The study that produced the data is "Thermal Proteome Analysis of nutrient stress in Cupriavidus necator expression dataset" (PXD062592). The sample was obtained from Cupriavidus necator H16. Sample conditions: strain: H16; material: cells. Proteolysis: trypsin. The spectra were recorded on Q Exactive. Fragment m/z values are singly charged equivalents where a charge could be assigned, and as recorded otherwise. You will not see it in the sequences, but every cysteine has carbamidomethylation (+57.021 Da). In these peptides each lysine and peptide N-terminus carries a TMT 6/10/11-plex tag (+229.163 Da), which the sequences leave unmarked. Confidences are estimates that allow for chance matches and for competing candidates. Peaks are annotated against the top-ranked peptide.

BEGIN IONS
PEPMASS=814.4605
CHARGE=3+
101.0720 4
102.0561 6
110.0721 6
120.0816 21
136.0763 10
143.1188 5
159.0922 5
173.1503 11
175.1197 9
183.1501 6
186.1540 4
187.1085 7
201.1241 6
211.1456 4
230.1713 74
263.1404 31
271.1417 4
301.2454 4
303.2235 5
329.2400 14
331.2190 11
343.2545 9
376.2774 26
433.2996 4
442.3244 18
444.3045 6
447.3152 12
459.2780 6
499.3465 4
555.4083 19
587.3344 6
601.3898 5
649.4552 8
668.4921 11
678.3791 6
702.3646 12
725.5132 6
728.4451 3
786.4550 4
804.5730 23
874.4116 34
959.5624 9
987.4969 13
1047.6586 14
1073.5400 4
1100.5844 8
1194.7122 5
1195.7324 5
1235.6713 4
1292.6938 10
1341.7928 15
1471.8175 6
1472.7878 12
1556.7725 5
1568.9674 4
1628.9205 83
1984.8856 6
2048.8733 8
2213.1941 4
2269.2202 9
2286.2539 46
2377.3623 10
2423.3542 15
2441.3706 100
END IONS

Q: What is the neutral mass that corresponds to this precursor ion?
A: The calculation (m/z − 1.00728) × 3 returns 2440.360 Da.

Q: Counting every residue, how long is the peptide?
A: Peptide length = 17 residues.

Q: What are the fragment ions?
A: 101.0720 is Q immonium, 120.0816 is F immonium, 230.1713 is intact tag, 303.2235 is a1, 331.2190 is b1, 376.2774 is y1, 447.3152 is y2, 459.2780 is b3, 587.3344 is b4, 702.3646 is b5, 804.5730 is y3, 874.4116 is b7, 987.4969 is b8, 1047.6586 is y6, 1100.5844 is b9, 1341.7928 is y8, 2441.3706 is prec

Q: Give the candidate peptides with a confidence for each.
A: TGAQDGDIIFFGADKAK
Reliability: 99%

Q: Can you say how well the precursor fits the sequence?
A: The theoretical m/z is 814.4596, which gives an error of +1.1 ppm.

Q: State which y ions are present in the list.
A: y1, y2, y3, y6 and y8.

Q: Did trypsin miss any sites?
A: 1 left uncut: after K15.

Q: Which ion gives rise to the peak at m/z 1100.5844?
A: The signal at m/z 1100.5844 corresponds to b9, namely the first 9 residues (TGAQDGDII), charge 1+.